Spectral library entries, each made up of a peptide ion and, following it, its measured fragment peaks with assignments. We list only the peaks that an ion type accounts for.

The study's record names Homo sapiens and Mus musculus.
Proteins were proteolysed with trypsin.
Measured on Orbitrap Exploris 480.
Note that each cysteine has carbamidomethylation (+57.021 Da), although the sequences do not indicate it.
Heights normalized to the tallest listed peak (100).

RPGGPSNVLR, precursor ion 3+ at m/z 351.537
[368.204, 100] b4
[175.119, 66] y1
[288.203, 36] y2
[340.209, 26] a4
[501.314, 18] y4
[387.271, 17] y3
[588.346, 15] y5
[571.320, 15] y5-NH3
[666.332, 11] b7
[158.092, 11] y1-NH3
[311.183, 9] b3
[271.176, 9] y2-NH3
[254.161, 8] b2
[638.336, 8] a7
[534.279, 7] b6-H2O
[157.108, 7] y1-H2O
[552.290, 6] b6
[484.284, 6] y4-NH3
[524.294, 5] a6
Certainty: 0.99

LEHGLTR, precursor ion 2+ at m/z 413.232
[292.169, 100] y5²⁺
[446.272, 92] y4
[583.331, 41] y5
[175.119, 36] y1
[215.139, 24] a2
[347.686, 16] y6-H2O²⁺
[712.373, 16] y6
[267.108, 10] EH internal
[195.087, 10] HG internal
[249.098, 10] EH-H2O internal
[389.251, 9] y3
[158.092, 8] y1-NH3
[276.166, 7] y2
[259.140, 7] y2-NH3
[356.690, 5] y6²⁺
[380.193, 5] b3
[362.182, 5] b3-H2O
Certainty: 0.99